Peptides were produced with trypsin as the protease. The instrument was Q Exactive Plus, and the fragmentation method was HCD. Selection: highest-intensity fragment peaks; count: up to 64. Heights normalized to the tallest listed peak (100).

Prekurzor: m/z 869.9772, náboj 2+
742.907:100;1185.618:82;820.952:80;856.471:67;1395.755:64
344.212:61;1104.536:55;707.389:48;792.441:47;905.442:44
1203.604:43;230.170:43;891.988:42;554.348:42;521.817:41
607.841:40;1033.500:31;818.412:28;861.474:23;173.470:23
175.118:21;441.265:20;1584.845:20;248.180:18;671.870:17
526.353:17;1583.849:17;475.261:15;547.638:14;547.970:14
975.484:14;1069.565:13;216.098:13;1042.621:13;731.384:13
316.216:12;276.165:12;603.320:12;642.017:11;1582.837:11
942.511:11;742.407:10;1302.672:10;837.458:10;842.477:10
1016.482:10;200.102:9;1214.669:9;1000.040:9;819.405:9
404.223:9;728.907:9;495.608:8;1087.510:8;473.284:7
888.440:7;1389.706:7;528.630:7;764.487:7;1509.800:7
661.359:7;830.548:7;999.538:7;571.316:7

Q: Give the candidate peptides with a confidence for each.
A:
1. [TMT6plex]-NPLPLSASQEAQVR, probability 90%

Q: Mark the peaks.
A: 175.118 -> y1; 473.284 -> y4; 975.484 -> y9; 1185.618 -> y11; 1395.755 -> y13; 344.212 -> b1; 441.265 -> b2; 554.348 -> b3; 764.487 -> b5; 316.216 -> a1; 526.353 -> a3; 861.474 -> prec-NH3²⁺; 230.170 -> tag ion

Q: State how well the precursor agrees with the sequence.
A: Theoretical m/z = 869.9861, thus error = -10.2 ppm.

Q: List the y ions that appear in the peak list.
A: y1, y4, y9, y11 and y13.

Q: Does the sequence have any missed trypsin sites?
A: No missed sites.